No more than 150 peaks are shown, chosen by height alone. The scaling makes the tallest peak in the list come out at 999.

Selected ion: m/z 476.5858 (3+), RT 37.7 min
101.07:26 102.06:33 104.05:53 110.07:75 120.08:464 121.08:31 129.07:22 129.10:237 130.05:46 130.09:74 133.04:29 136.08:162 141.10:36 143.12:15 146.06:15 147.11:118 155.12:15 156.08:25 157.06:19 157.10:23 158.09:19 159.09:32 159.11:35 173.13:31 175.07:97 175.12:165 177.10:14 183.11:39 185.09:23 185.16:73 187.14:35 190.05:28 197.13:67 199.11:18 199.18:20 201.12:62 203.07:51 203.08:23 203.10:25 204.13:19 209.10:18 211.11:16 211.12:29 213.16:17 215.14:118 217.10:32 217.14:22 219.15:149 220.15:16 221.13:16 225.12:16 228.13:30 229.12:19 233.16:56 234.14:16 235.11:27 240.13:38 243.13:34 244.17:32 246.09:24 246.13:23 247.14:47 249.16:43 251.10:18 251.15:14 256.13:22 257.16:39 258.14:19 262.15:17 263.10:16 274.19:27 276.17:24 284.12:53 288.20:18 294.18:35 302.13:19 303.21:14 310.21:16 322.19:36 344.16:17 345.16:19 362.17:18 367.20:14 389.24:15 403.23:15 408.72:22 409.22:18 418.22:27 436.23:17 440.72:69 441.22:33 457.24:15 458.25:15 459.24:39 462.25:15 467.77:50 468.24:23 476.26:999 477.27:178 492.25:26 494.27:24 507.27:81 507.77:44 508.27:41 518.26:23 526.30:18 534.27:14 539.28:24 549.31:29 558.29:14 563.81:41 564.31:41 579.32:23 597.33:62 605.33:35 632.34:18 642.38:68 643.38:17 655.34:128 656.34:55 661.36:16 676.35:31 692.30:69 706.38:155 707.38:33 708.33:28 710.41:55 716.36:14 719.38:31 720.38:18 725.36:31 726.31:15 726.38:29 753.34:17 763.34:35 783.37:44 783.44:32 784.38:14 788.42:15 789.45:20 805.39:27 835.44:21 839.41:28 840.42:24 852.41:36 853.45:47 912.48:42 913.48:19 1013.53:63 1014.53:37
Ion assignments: 147.11 [y1 +K] | 294.18 [y2 +F] | 457.24 [y3 +Y] | 558.29 [y4 +T] | 655.34 [y5 +P] | 783.44 [y6 +K] | 912.48 [y7 +E] | 1013.53 [y8 +T] | 507.27 [y8(2+)] | 563.81 [y9(2+) +I] | 203.07 [b2 +DS] | 302.13 [b3 +V] | 129.10 [y1-H2O] | 130.09 [y1-NH3] | 276.17 [y2-H2O] | 284.12 [b3-H2O] | 175.07 [a2] | 344.16 [PTY-H2O internal] | 362.17 [PTY internal] | 102.06 [imm E] | 120.08 [imm F] | 136.08 [imm Y] | 121.08 [imm F M+1] | 507.77 [y8(2+) M+1] | 508.27 [y8(2+) M+2] | 564.31 [y9(2+) M+1] | 656.34 [y5 M+1] | 913.48 [y7 M+1] | 1014.53 [y8 M+1]
Proposed sequence: DSVITEKPTYFK (99%)
Modified residues: none; Elemental formula: C66H102N14O21; Explained intensity: 29%; Bond coverage: 10 of 11; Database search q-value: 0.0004

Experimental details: Sample organism: Actinia fragacea. Experimental condition: material: nematocysts; extract: SDT buffer protein extract, trypsin digest. For digestion, trypsin was used. The mass spectrometer was Q Exactive HF.